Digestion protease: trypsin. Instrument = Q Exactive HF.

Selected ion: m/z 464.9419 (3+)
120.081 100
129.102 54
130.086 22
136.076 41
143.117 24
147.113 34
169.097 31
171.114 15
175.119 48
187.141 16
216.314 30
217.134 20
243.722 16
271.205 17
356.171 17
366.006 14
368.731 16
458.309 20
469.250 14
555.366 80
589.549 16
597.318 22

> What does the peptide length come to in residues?
A total of 12 residues.

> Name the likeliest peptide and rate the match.
1. FAHLQQIPAVIR: 99%

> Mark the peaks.
imm(F) = 120.081, internal-AV-CO = 143.117, internal-PA = 169.097, internal-AV = 171.114, y1 = 175.119, b3 = 356.171, y4 = 458.309, b4 = 469.250, y5 = 555.366, b5 = 597.318